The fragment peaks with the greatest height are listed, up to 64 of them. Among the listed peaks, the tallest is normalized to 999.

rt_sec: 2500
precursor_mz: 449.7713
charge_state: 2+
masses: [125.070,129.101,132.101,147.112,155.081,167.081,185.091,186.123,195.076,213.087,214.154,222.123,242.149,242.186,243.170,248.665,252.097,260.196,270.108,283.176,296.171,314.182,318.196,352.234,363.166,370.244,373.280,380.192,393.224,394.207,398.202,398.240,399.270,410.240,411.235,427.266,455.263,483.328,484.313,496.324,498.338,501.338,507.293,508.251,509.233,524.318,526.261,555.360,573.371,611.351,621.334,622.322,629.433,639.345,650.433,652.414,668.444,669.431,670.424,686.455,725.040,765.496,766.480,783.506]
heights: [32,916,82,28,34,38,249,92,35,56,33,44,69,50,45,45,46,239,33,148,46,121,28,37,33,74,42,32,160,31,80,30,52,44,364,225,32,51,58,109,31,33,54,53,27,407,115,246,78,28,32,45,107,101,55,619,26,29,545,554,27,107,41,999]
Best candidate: DPGKQIKL
ID confidence: 0.99
Chemical formula: C40H71N11O12
Explained intensity: 63%
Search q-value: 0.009
Protein's organism: Homo sapiens
Observed mass: 897.528 Da
Annotation: 132.101 [y1] | 185.091 [a2] | 195.076 [b2-H2O] | 213.087 [b2] | 242.186 [y2-H2O] | 243.170 [y2-NH3] | 252.097 [b3-H2O] | 260.196 [y2] | 270.108 [b3] | 283.176 [PGK internal] | 314.182 [GKQ internal] | 370.244 [KQI internal] | 373.280 [y3] | 380.192 [b4-H2O] | 398.202 [b4] | 411.235 [PGKQ internal] | 427.266 [GKQI internal] | 483.328 [y4-H2O] | 484.313 [y4-NH3] | 498.338 [KQIK internal] | 501.338 [y4] | 508.251 [b5-H2O] | 509.233 [b5-NH3] | 524.318 [PGKQI internal] | 526.261 [b5] | 611.351 [a6] | 621.334 [b6-H2O] | 622.322 [b6-NH3] | 629.433 [y5] | 639.345 [b6] | 652.414 [PGKQIK internal] | 669.431 [y6-NH3] | 686.455 [y6] | 766.480 [y7-NH3] | 783.506 [y7]

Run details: The sample was obtained from Homo sapiens. Recorded for this sample: run type: fraction series; strain: SK-N-MC expressing HLA-A*02:01; material: cells; health: Ewing sarcoma; treatment: untreated; extract: HLA class I peptides (bb7.2 immunoprecipitation); fraction: 8. These peptides were analyzed without prior protease digestion. Spectra were acquired on Orbitrap Fusion.